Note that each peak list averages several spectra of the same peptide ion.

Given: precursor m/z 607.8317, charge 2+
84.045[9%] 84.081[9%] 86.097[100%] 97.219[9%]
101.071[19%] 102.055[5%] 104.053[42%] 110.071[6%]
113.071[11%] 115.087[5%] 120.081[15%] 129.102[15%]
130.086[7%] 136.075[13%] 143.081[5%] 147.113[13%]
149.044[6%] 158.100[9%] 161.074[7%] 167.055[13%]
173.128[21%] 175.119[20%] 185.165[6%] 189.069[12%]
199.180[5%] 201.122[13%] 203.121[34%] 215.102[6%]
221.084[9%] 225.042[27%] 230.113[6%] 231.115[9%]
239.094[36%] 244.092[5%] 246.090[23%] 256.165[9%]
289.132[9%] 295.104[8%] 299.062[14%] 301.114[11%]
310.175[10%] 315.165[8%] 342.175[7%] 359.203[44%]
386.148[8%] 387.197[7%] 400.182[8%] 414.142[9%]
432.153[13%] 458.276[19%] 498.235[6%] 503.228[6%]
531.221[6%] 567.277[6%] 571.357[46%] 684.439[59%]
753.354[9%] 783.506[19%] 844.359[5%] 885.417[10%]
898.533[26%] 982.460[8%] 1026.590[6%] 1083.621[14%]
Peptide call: MGGADVILVPSR [99%]
Modifications: none
Formula: C52H91N15O16S
Calculated mass: 1213.6489 Da
Bonds covered: 9 of 11
From protein: Glycogen synthase (glgA, P0A6U8)
Position in protein: 364-375
Order not shown by the fragments: L8-V9, P10-S11
Ions assigned: 86.097 [immonium L/I]; 684.439 [y6]; 571.357 [y5]; 359.203 [y3]; 104.053 [immonium M]; 898.533 [y8]; 246.090 [b3]; 175.119 [y1]; 783.506 [y7]; 1083.621 [y11]; 432.153 [b5]; 189.069 [b2]; 301.114 [internal-GGAD]; 414.142 [b5-H2O]; 342.175 [y3-NH3]; 161.074 [a2]; 531.221 [b6]; 1026.590 [y10]; 215.102 [internal-DV]; 503.228 [a6]; 244.092 [internal-GAD]

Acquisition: The specimen is from Escherichia coli. Fragmentation by HCD.